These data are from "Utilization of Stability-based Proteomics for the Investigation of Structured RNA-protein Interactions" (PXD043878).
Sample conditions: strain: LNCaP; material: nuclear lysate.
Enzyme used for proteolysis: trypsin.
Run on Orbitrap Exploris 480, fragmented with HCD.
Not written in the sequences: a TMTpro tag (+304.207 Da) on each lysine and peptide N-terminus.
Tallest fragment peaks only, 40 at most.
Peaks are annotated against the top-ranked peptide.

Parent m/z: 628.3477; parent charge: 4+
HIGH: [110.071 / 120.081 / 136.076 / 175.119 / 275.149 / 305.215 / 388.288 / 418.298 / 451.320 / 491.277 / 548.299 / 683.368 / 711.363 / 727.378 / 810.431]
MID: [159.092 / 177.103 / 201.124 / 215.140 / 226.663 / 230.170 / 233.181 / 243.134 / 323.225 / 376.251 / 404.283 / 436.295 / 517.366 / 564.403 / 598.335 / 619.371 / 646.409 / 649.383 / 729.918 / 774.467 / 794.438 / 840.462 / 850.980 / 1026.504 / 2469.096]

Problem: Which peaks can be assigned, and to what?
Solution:
ion	m/z
y1 +R	175.119
y4 +FYL	598.335
y5 +E	727.378
y6 +L	840.462
y9++ +GKE	729.918
y10++ +E	794.438
y11++ +L	850.980
b1 +A	376.251
b2 +D	491.277
b3 +G	548.299
b4 +Y	711.363
b5 +V	810.431
a4	683.368
internal LE-CO	215.140
internal LE	243.134
internal EGK	619.371
Imm-F	120.081
Imm-Y	136.076
intact tag	305.215

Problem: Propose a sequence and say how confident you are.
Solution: {"ADGYVLEGKELEFYLR": "99%"}

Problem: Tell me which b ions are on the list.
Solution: b1, b2, b3, b4 and b5.